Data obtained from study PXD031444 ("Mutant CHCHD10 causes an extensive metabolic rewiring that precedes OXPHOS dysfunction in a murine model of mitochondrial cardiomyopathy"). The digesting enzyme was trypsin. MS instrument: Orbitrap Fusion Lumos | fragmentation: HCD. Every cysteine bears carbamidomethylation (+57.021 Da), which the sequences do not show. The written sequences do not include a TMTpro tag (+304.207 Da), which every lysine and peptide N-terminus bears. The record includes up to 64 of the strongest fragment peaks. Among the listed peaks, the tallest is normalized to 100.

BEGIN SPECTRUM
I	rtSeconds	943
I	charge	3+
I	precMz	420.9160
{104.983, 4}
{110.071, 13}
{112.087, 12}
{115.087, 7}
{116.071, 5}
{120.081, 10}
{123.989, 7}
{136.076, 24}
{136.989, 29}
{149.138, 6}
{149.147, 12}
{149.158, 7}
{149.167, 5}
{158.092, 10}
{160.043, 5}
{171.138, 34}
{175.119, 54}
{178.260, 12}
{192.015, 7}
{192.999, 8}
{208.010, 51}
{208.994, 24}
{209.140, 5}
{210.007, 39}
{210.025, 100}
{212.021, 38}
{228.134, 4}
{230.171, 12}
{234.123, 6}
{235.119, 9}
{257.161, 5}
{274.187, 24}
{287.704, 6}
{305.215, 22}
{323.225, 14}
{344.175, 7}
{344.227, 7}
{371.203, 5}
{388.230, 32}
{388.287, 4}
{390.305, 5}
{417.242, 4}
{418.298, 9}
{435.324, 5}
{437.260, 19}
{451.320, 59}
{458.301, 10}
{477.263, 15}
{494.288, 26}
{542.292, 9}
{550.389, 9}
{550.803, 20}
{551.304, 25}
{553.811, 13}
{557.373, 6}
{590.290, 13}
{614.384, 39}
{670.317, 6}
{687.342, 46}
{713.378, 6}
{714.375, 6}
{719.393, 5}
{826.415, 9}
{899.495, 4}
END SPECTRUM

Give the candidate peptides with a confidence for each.
LRPSDNVR (near certain, 99%)

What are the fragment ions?
  175.119 y1
  274.187 y2
  388.230 y3
  590.290 y5
  687.342 y6
  344.175 y6 2+
  418.298 b1
  287.704 b2 2+
  437.260 b5 2+
  158.092 y1-NH3
  257.161 y2-NH3
  371.203 y3-NH3
  670.317 y6-NH3
  826.415 y7-NH3
  557.373 b2-NH3
  390.305 a1
  112.087 R-NH3 immonium
  305.215 cleaved tag

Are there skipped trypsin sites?
Count: 0.

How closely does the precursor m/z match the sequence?
Calculation gives m/z 420.9163, hence an error of -0.7 ppm.